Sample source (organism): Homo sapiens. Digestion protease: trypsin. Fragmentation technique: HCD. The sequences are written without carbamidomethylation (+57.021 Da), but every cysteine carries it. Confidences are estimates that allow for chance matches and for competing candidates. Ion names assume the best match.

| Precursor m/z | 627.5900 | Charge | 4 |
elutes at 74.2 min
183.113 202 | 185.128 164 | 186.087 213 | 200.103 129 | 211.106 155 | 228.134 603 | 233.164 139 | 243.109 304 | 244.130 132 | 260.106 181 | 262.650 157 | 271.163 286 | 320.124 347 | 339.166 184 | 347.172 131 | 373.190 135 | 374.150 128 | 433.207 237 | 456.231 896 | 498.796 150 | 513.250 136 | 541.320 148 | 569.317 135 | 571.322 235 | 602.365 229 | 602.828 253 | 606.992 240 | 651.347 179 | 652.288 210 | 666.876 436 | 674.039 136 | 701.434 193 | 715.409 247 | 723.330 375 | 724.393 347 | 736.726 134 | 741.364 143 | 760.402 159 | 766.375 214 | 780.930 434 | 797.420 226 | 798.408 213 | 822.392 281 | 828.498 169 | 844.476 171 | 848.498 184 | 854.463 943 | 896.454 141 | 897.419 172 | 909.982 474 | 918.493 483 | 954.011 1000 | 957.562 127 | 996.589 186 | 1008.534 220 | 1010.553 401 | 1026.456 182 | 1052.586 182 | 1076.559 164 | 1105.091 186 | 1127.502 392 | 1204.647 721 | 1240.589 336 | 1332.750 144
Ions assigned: [(602.365, "y5"), (701.434, "y6 +V"), (848.498, "y7 +F"), (1008.534, "y8 +C"), (1204.647, "y10 +PV"), (602.828, "y10++"), (1332.750, "y11 +K"), (666.876, "y11++"), (724.393, "y12++ +D"), (780.930, "y13++ +I"), (854.463, "y14++ +F"), (918.493, "y15++ +Q"), (954.011, "y16++ +A"), (1010.553, "y17++ +L"), (674.039, "y17+++"), (736.726, "y19+++ +GM"), (760.402, "y20+++ +A"), (228.134, "b2 +IN"), (909.982, "y15-NH3++"), (211.106, "b2-NH3"), (339.166, "b4-NH3"), (185.128, "internal LA"), (186.087, "internal NA"), (200.103, "internal AQ"), (243.109, "internal NAG"), (244.130, "internal DK"), (260.106, "internal VC"), (347.172, "internal AQF"), (373.190, "internal AGML"), (374.150, "internal NAGM")]
Hits:
1. INAGMLAQFIDKPVCFVGRLEK at M+1, 0.90
Mods: only the fixed ones | Measured neutral mass: 2506.331 Da (M+1 peak)